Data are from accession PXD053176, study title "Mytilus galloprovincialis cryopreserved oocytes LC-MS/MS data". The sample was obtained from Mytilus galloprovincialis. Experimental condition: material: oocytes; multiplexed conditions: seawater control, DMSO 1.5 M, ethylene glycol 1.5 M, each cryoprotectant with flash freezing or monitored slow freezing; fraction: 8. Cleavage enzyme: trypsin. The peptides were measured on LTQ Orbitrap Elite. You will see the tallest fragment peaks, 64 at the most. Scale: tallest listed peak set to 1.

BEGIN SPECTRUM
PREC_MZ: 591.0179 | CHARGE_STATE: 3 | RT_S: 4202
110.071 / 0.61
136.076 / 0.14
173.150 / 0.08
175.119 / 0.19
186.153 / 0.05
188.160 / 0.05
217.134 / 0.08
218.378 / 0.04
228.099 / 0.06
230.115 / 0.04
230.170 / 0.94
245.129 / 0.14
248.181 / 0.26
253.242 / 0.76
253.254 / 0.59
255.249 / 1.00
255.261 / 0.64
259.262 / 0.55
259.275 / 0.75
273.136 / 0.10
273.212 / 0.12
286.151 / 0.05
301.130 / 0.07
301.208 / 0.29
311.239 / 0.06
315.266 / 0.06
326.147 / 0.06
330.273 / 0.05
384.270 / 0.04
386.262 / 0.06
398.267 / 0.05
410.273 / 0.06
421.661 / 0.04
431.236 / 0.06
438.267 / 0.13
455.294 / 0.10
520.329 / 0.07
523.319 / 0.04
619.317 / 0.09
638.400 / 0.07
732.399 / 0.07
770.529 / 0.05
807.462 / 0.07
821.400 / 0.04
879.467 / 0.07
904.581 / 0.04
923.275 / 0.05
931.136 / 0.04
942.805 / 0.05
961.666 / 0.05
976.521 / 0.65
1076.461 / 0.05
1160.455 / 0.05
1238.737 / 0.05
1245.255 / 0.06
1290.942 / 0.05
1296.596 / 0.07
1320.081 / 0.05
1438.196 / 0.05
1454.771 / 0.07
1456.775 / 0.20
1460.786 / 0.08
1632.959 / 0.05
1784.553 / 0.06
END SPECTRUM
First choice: (tmt)-AHK(tmt)PFLTSAGQR, high, 90%
Mods: a TMT 6/10/11-plex tag on the N-terminus and a TMT 6/10/11-plex tag on K3
Formula: C74[13C]8H133N21[15N]2O20
Calculated mass: 1770.0306 Da
Mass error: +0.7 ppm
Intensity explained: 32%
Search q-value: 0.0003
Taxon: Mytilus galloprovincialis
Residues the ladder does not order: T7-S8, A9-Q11
Fragment annotation: immonium H = 110.071, y1 = 175.119, whole tag = 230.170, a1 = 273.212, y2-NH3 = 286.151, b1 = 301.208, b3++ = 398.267, a2 = 410.273, y4 = 431.236, b2 = 438.267, b5++ = 520.329, y6 = 619.317, y7 = 732.399, y8 = 879.467, y9 = 976.521